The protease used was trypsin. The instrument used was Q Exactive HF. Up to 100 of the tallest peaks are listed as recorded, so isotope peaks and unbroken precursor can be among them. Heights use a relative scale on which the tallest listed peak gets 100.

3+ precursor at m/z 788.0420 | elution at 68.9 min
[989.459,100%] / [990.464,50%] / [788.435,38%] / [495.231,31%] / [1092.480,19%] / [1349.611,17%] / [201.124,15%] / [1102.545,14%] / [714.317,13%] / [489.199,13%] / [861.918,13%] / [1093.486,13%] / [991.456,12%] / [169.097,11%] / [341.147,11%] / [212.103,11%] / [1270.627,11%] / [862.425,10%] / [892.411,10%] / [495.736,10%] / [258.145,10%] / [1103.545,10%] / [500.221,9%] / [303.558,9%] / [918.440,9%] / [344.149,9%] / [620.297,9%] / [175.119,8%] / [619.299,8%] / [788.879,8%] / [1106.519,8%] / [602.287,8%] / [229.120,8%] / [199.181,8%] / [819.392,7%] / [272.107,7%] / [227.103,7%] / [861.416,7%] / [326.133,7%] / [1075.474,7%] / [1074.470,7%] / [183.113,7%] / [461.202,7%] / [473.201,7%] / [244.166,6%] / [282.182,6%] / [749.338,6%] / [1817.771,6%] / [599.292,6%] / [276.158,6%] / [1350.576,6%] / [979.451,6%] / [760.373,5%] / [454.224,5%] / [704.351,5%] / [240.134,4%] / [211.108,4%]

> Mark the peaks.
[(276.158, "y2 +EK"), (619.299, "y5 +EVD"), (892.411, "y7 +C[+71.0371]V"), (989.459, "y8 +P"), (495.231, "y8++"), (1102.545, "y9 +L"), (1270.627, "y11 +PA"), (229.120, "b2 +EV"), (344.149, "b3 +D"), (620.297, "b5 +YL"), (749.338, "b6 +E"), (1092.480, "b9 +TQN"), (258.145, "y2-H2O"), (211.108, "b2-H2O"), (326.133, "b3-H2O"), (489.199, "b4-H2O"), (602.287, "b5-H2O"), (1074.470, "b9-H2O"), (1075.474, "b9-NH3"), (201.124, "a2"), (169.097, "int PA"), (212.103, "int NP"), (272.107, "int PC[+71.0371]"), (282.182, "int PAL"), (473.201, "int ETQN"), (500.221, "int PC[+71.0371]VE"), (599.292, "int PC[+71.0371]VEV"), (714.317, "int PC[+71.0371]VEVD"), (495.736, "y8++ isotope"), (990.464, "y8 isotope"), (1093.486, "b9 isotope"), (1103.545, "y9 isotope")]

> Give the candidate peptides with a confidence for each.
1. EVDYLETQNPALPC[+71.0371]VEVDEK 0.99

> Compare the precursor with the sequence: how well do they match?
We calculate m/z 788.0421, so the error is -0.2 ppm.

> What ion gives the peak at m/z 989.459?
The m/z 989.459 peak is y8, meaning the last 8 residues (PCVEVDEK), charge 1+.

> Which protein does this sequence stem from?
Olfactomedin-like protein 3 (OLFML3, Q0VCP3), residues 93 to 112.